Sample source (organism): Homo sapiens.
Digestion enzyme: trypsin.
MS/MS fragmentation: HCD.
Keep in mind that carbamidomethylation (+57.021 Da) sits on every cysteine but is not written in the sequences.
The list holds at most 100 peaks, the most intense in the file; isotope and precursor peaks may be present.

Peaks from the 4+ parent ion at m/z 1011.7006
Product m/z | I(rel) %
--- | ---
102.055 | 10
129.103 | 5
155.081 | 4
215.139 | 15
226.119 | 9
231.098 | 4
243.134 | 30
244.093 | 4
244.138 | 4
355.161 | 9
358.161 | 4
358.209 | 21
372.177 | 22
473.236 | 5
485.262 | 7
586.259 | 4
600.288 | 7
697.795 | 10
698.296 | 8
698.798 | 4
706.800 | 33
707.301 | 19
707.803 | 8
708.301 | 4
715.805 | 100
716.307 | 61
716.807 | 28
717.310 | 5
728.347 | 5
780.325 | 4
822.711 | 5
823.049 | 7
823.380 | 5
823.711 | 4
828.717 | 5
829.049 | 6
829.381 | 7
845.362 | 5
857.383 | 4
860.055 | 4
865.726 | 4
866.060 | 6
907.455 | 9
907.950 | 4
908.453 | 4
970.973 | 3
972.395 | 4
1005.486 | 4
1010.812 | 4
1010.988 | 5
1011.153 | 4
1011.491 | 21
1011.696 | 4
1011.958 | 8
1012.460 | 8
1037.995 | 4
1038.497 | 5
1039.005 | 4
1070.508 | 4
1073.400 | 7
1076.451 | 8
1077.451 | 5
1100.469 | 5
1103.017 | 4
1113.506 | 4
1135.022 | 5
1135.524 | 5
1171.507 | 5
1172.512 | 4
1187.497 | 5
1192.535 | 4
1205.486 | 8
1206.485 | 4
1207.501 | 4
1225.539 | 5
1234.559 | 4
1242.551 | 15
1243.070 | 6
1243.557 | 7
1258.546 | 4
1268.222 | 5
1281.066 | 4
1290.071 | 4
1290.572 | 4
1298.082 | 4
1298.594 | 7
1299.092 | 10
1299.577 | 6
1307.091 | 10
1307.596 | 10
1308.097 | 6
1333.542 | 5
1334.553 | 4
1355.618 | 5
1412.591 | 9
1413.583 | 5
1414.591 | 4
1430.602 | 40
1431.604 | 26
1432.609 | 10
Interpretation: IEELDQENEAALENGIKNEENTEPGAESSENADDPNK with an M+1 precursor
Match probability: 85%
Modifications: none
Theoretical neutral mass: 4041.7683 Da
Explained intensity: 73%
Bonds covered: 19 of 36
Protein match: Matrin-3 (MATR3, P43243)
Protein positions: 720-756
Species: Homo sapiens
Fragment annotation: Imm-E 102.055, y1-H2O 129.103, internal-PG 155.081, a2 215.139, internal-PGA 226.119, internal-TE 231.098, b2 243.134, internal-DQ 244.093, b2 iso1 244.138, internal-EPGA 355.161, internal-ELD 358.161, y3 358.209, b3 372.177, y4 473.236, b4 485.262, b5 600.288, y14-H2O 2+ 706.800, y14-H2O 2+ iso1 707.301, y14-H2O 2+ iso2 707.803, y14-H2O 2+ iso3 708.301, y14 2+ 715.805, y14 2+ iso1 716.307, y14 2+ iso2 716.807, y14 2+ iso3 717.310, b6 728.347, y15 2+ 780.325, b7 857.383, y9-NH3 972.395, b19 2+ 1070.508, y10 1076.451, y10 iso1 1077.451, b9 1100.469, b20 2+ 1135.022, b20 2+ iso1 1135.524, b10 1171.507, b10 iso1 1172.512, y11 1205.486, y11 iso1 1206.485, b11 1242.551, b11 iso1 1243.557, b23-H2O 2+ 1298.082, b23-H2O 2+ iso1 1298.594, b23-H2O 2+ iso2 1299.092, b23 2+ 1307.091, b23 2+ iso1 1307.596, b23 2+ iso2 1308.097, y13 1333.542, y13 iso1 1334.553, b12 1355.618, y14-H2O 1412.591, y14-H2O iso1 1413.583, y14-H2O iso2 1414.591, y14 1430.602, y14 iso1 1431.604, y14 iso2 1432.609